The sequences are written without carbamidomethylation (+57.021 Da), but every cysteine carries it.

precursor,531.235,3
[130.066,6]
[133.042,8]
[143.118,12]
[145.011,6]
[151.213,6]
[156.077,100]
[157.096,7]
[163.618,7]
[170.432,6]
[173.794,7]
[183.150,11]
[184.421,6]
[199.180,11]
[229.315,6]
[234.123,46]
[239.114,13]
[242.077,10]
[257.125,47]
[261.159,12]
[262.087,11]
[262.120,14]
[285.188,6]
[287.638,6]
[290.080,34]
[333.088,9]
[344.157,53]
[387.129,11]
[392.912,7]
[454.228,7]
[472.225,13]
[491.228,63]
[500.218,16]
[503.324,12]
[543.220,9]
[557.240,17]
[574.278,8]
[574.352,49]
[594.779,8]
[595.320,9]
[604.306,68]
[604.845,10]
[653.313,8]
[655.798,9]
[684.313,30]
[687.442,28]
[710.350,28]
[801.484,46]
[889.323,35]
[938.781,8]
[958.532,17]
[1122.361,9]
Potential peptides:
- CEPIGCDGVLFSTH (secure, 99%)
Modifications: only the fixed ones | Matched intensity: 53% | Bond coverage: 10 of 13 | Species: Mus musculus | Precursor neutral mass: 1590.683 Da | Stretches of unproven order: C1-E2, C6-G8
Fragment ions:
156.077: y1
257.125: y2
344.157: y3
491.228: y4
604.306: y5
290.080: b2
387.129: b3
500.218: b4
557.240: b5
889.323: b8
239.114: y2-18
133.042: a1
262.087: a2
472.225: a4
157.096: internal-GV
261.159: internal-LF
333.088: internal-GCD
543.220: internal-PIGCD

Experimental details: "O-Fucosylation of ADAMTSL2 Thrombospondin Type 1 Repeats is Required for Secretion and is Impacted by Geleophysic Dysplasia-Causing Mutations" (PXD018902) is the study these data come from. The material is from Mus musculus. Recorded for this sample: strain: HEK293T (expression host); material: purified recombinant ADAMTSL2-Myc-6xHis protein. Proteolysis: trypsin. Spectra were recorded on Q Exactive using HCD fragmentation.